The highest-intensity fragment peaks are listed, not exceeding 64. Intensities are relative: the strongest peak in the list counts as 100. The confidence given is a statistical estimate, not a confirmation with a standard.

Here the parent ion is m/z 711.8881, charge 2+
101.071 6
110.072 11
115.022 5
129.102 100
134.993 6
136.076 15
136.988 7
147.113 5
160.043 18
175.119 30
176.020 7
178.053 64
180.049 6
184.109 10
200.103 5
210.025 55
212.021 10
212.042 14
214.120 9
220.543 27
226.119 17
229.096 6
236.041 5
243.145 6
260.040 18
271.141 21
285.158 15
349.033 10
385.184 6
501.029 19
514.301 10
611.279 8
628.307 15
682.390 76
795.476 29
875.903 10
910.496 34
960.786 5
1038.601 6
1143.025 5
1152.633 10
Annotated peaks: [(175.119, "y1"), (514.301, "y4"), (682.390, "y6"), (795.476, "y7"), (910.496, "y8"), (1038.601, "y9"), (1152.633, "y10"), (271.141, "b2"), (385.184, "b3"), (628.307, "b5"), (611.279, "b5-NH3"), (129.102, "a1"), (243.145, "a2")]
Match: [Carbamidomethyl]-VNNKDLPAPIER, 70%
Measured neutral mass: 1421.762 Da

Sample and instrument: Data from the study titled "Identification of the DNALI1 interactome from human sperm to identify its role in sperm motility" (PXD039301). The sample analysed here came from Homo sapiens. Recorded for this sample: material: sperm; treatment: anti-DNALI1 immunoprecipitation; extract: immunoprecipitate, in-gel digest. Peptides were produced with trypsin as the protease. Recorded on Orbitrap Fusion. Processing: isotope clusters collapsed and converted to charge 1; other peaks left as measured.